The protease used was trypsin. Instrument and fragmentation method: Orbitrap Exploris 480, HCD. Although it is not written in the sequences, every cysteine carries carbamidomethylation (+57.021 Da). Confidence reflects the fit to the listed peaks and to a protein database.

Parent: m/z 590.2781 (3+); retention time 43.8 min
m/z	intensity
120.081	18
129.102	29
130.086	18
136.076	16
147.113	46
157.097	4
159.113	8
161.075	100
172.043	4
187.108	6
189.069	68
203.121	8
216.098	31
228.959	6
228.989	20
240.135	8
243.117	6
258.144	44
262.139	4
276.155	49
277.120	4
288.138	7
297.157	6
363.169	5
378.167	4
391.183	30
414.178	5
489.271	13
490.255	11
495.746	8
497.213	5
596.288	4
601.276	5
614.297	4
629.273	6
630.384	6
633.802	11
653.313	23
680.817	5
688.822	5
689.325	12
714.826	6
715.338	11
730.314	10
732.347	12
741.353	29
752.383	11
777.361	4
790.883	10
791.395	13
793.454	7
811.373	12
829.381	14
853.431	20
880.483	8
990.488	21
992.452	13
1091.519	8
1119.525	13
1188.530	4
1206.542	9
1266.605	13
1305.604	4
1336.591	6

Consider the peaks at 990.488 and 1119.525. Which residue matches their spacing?
Gap: 129.037 | Match: glutamate (E) | Residue mass: 129.043

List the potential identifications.
- GMVSQFEHTVYVDEK (firm)

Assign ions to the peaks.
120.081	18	immonium F
129.102	29	y1-H2O
130.086	18	y1-NH3
136.076	16	immonium Y
147.113	46	y1
157.097	4	unassigned
159.113	8	internal VS-CO
161.075	100	a2
172.043	4	unassigned
187.108	6	internal VS
189.069	68	b2
203.121	8	unassigned
216.098	31	internal SQ
228.959	6	unassigned
228.989	20	unassigned
240.135	8	unassigned
243.117	6	unassigned
258.144	44	y2-H2O
262.139	4	unassigned
276.155	49	y2
277.120	4	internal FE
288.138	7	b3
297.157	6	unassigned
363.169	5	internal SQF
378.167	4	internal YVD
391.183	30	y3
414.178	5	internal FEH
489.271	13	unassigned
490.255	11	y4
495.746	8	y8++
497.213	5	unassigned
596.288	4	unassigned
601.276	5	unassigned
614.297	4	unassigned
629.273	6	unassigned
630.384	6	unassigned
633.802	11	y10++
653.313	23	y5
680.817	5	b12-H2O++
688.822	5	y11-H2O++
689.325	12	y11-NH3++
714.826	6	unassigned
715.338	11	unassigned
730.314	10	unassigned
732.347	12	y12-H2O++
741.353	29	y12++
752.383	11	y6
777.361	4	unassigned
790.883	10	y13++
791.395	13	unassigned
793.454	7	unassigned
811.373	12	unassigned
829.381	14	unassigned
853.431	20	y7
880.483	8	unassigned
990.488	21	y8
992.452	13	unassigned
1091.519	8	unassigned
1119.525	13	y9
1188.530	4	unassigned
1206.542	9	unassigned
1266.605	13	y10
1305.604	4	unassigned
1336.591	6	unassigned

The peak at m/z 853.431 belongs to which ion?
m/z: 853.431 | Ion: y7 | Description: the last 7 residues (TVYVDEK), charge 1+

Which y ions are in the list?
y1, y2, y3, y4, y5, y6, y7, y8, y9, y10, y12 and y13.

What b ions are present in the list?
b2 and b3.

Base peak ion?
The peak at m/z 161.075 is the ion a2, which here means the first 2 residues (GM), charge 1+, minus CO.